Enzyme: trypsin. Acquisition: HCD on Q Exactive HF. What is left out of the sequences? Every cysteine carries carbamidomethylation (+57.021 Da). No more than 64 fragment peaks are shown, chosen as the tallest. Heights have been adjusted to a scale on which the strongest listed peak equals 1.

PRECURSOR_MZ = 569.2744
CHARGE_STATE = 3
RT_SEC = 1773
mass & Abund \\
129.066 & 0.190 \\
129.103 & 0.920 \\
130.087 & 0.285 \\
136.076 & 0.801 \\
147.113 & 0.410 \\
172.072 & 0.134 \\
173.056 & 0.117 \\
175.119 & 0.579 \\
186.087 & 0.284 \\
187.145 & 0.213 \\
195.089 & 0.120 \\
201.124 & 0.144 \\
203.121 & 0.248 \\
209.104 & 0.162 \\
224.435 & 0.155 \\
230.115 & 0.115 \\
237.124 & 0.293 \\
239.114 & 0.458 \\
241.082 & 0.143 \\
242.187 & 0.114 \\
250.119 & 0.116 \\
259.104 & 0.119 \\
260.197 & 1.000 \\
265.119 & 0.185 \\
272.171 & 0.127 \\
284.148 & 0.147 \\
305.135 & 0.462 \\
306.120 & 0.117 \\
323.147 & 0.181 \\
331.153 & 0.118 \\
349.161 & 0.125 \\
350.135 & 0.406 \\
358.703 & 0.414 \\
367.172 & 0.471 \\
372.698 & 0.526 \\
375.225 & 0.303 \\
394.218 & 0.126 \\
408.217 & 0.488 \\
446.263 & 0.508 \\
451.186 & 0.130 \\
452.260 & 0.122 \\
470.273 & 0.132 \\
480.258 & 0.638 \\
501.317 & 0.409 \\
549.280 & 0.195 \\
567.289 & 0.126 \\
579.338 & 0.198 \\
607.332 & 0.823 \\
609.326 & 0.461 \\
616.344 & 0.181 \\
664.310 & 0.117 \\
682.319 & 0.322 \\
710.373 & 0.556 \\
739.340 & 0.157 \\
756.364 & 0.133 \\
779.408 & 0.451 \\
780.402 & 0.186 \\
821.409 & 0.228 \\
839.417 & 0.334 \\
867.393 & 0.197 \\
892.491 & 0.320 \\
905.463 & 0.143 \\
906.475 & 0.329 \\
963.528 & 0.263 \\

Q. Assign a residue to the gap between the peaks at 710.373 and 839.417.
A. The observed gap, 129.044, agrees with the residue mass of glutamate (E), 129.043.

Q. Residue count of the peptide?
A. Peptide length = 15 residues.

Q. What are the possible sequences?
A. {"HTQLSDGQETYADLK": 0.99}

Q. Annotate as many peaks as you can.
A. [(147.113, "y(1)"), (260.197, "y(2)"), (375.225, "y(3)"), (446.263, "y(4)"), (609.326, "y(5)"), (710.373, "y(6)"), (839.417, "y(7)"), (239.114, "b(2)"), (367.172, "b(3)"), (480.258, "b(4)"), (567.289, "b(5)"), (284.148, "b(5) 2+"), (682.319, "b(6)"), (739.340, "b(7)"), (867.393, "b(8)"), (129.103, "y(1)-H2O"), (130.087, "y(1)-NH3"), (242.187, "y(2)-H2O"), (821.409, "y(7)-H2O"), (349.161, "b(3)-H2O"), (549.280, "b(5)-H2O"), (664.310, "b(6)-H2O"), (452.260, "a(4)"), (173.056, "internal-DG"), (186.087, "internal-GQ"), (201.124, "internal-LS"), (230.115, "internal-TQ"), (237.124, "internal-TY-CO"), (265.119, "internal-TY"), (350.135, "internal-YAD"), (451.186, "internal-TYAD"), (136.076, "imm(Y)")]

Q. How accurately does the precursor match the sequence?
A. The calculated m/z equals 569.2724; accordingly, the error equals +3.4 ppm.